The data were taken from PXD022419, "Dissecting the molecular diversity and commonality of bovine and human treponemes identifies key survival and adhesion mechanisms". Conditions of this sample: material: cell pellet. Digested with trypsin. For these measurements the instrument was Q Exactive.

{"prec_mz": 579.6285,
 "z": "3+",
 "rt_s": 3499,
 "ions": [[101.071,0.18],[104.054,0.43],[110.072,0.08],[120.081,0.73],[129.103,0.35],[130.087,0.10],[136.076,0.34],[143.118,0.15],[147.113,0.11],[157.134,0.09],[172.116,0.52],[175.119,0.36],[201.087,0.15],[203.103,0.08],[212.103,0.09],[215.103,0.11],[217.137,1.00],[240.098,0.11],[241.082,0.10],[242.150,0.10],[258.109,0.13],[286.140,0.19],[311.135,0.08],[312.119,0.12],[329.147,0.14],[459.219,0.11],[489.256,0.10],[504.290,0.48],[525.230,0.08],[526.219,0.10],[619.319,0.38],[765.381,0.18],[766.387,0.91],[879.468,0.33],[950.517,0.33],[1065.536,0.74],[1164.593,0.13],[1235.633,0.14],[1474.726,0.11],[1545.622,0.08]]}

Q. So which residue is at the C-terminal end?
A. R (arginine).

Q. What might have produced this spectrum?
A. MLQEAVDALFDNSKR (confident, 99%)

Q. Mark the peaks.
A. 175.119 = y(1); 504.290 = y(4); 619.319 = y(5); 766.387 = y(6); 879.468 = y(7); 950.517 = y(8); 1065.536 = y(9); 1235.633 = y(11); 1474.726 = y(13)-H2O; 217.137 = a(2); 201.087 = int(EA); 215.103 = int(VD); 240.098 = int(QE-H2O); 242.150 = int(LQ); 258.109 = int(QE); 286.140 = int(AVD); 311.135 = int(QEA-H2O); 329.147 = int(QEA); 101.071 = imm. Q; 104.054 = imm. M; 120.081 = imm. F

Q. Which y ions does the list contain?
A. y1, y4, y5, y6, y7, y8, y9 and y11.

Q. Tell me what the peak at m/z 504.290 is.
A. m/z 504.290 represents y(4), namely the last 4 residues (NSKR), charge 1+.

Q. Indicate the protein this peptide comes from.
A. DNA-directed RNA polymerase subunit beta' (rpoC, A0AAE6M8H3, Treponema phagedenis), residues 287 to 301; the same sequence is also encoded elsewhere (other genes: 3).

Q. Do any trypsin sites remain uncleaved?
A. Missed after K14; count 1.